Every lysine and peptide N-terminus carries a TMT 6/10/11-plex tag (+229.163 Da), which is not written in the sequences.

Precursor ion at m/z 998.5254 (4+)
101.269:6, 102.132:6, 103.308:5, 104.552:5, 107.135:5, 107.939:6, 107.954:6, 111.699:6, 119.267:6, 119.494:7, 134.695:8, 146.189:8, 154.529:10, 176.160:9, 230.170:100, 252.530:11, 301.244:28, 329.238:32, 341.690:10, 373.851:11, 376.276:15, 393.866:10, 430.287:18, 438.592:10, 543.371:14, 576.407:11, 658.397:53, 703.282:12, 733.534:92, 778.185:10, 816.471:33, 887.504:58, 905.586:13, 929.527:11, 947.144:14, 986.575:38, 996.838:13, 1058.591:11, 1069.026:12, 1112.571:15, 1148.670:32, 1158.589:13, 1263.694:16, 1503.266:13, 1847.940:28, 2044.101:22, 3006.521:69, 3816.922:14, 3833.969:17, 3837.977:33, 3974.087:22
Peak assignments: y1 376.276, y2 733.534, y4 905.586, y6 1148.670, y7 1263.694, y13 1847.940, y22^2 1503.266, b1 329.238, b2 430.287, b3 543.371, b4 658.397, b6 816.471, b7 887.504, b8 986.575, a1 301.244, cleaved tag 230.170
Candidate peptides:
#1 VTLDTGAVPASEEKGETPTAAEDDNEGDKK | 90%
Modified residues: only the fixed ones
Chemical formula: C158[13C]16H284N38[15N]4O63
Intensity explained: 57%
Bond coverage: 13 of 29
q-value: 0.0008
Measured neutral mass: 3990.072 Da
Order taken from the database: T5-G6, P9-T17, P18-D23, N25-E26, G27-D28

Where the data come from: Sample species: Canis lupus familiaris. The sample: strain: MDCK-II. Proteolytic enzyme: trypsin. Spectra were acquired on Orbitrap Fusion Lumos.